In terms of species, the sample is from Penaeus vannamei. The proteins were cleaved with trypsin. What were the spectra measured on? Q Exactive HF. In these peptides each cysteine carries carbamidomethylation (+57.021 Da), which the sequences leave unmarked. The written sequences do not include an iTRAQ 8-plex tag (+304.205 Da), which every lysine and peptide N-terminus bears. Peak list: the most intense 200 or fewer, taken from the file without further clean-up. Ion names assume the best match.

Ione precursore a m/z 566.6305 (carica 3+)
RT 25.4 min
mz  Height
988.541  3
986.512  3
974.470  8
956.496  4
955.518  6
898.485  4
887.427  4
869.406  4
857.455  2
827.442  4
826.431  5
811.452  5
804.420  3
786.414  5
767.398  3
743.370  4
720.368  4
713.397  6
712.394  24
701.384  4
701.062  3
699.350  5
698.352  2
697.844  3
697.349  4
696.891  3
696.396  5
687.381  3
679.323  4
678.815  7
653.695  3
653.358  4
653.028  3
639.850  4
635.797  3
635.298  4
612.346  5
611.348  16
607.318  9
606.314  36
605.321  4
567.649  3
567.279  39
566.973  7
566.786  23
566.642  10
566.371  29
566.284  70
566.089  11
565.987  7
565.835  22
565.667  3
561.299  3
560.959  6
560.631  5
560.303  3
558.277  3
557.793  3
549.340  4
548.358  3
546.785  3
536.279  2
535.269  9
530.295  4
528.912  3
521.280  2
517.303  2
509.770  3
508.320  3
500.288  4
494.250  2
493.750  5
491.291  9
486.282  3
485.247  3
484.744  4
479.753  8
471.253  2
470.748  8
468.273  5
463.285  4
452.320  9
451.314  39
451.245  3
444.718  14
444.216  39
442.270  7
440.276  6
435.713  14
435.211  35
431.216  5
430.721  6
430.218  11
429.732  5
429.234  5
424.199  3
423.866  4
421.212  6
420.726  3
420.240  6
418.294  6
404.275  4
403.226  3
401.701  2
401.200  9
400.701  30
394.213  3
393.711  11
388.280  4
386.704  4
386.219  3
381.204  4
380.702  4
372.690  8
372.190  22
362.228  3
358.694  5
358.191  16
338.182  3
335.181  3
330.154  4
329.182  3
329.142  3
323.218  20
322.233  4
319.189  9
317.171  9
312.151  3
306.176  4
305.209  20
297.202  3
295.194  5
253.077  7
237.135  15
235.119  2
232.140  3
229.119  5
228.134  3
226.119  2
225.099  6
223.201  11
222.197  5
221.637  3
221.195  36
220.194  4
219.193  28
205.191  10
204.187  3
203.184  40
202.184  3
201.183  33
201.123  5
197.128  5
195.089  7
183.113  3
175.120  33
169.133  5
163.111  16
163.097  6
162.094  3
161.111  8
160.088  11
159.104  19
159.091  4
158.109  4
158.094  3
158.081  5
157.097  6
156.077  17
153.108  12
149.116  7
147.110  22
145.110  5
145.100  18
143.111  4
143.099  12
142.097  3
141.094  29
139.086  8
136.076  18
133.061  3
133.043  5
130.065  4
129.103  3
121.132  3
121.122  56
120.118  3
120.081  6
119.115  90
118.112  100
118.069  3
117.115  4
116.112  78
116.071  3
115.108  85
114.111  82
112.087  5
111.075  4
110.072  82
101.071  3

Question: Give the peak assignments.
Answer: Imm-H = 110.072 | Imm-H 13C = 111.075 | reporter = 114.111 | reporter = 115.108 | reporter = 116.112 | reporter = 117.115 | reporter = 118.112 | reporter = 119.115 | reporter = 120.118 | reporter = 121.122 | Imm-C(cam) = 133.043 | Imm-W = 159.091 | whole tag = 305.209 | y(2)^2+ = 306.176 | b(3)^2+ = 372.190 | b(3)^2+ 13C = 372.690 | b(4)^2+ = 400.701 | b(4)^2+ 13C = 401.200 | b(4)^2+ 13C2 = 401.701 | b(5)-H2O^2+ = 435.211 | b(5)-H2O^2+ 13C = 435.713 | b(5)^2+ = 444.216 | b(5)^2+ 13C = 444.718 | y(1) = 451.314 | y(1) 13C = 452.320 | b(6)-H2O^2+ = 484.744 | b(6)-H2O^2+ 13C = 485.247 | b(1) = 491.291 | b(6)^2+ = 493.750 | b(6)^2+ 13C = 494.250 | b(7)-H2O^2+ = 535.269 | y(7)^2+ = 546.785 | p-H2O^3+ = 560.631 | b(2) = 606.314 | b(2) 13C = 607.318 | y(2) = 611.348 | y(2) 13C = 612.346 | y(3) = 712.394 | y(3) 13C = 713.397 | b(3) = 743.370 | y(4) = 811.452 | b(5)-H2O = 869.406 | b(5) = 887.427 | y(5) = 898.485 | y(6) = 955.518

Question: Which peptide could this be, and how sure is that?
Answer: WDHGSVTCK
Match probability: 99%
Alternative assignments: none in contention

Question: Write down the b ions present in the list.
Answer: b1, b2, b3, b4, b5 and b6.

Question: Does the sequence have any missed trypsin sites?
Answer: Zero missed sites.

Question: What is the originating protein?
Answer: Fibronectin type-III domain-containing protein (C7M84_003706, A0A423TME1), residues 177 to 185 (not unique: other genes encoding it, 1).

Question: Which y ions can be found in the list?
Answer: y1, y2, y3, y4, y5, y6 and y7.